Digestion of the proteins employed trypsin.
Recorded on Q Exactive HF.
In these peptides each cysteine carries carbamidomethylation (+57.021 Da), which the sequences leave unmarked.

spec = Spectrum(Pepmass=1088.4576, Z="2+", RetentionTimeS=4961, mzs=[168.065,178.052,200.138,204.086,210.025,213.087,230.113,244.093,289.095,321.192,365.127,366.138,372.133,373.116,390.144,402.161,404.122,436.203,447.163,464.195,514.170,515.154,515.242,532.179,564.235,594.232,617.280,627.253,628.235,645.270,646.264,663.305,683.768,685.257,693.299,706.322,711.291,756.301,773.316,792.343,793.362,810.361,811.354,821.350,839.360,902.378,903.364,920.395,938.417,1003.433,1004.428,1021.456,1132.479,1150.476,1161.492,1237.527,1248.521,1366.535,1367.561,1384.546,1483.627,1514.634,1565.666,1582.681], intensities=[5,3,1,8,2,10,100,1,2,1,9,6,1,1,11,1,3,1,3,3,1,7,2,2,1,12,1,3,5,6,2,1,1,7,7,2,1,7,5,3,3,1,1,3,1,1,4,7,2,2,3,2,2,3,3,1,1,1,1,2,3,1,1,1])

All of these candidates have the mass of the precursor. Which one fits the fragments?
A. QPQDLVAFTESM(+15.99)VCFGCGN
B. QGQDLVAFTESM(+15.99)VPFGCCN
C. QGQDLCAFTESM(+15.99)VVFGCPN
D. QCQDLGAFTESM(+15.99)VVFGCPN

Select D (QCQDLGAFTESM(+15.99)VVFGCPN).

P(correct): 0.99
Explained peaks:
- y2-17, 213.087
- y2, 230.113
- internal QD, 244.093
- b2, 289.095
- internal FGC, 365.127
- y3-18, 372.133
- y3-17, 373.116
- y3, 390.144
- internal CQD, 404.122
- y4, 447.163
- internal VFGC, 464.195
- b4-18, 514.170
- b4-17, 515.154
- b4, 532.179
- y5, 594.232
- b5-18, 627.253
- b5-17, 628.235
- b5, 645.270
- b6-17, 685.257
- y6, 693.299
- b7-17, 756.301
- b7, 773.316
- b8-18, 902.378
- b8-17, 903.364
- b8, 920.395
- b9-18, 1003.433
- b9-18 iso1, 1004.428
- b10-18, 1132.479
- b10, 1150.476
- b11, 1237.527
- b12-18, 1366.535
- b12, 1384.546
- b13, 1483.627
- y14-17, 1514.634
- b14-17, 1565.666
- b14, 1582.681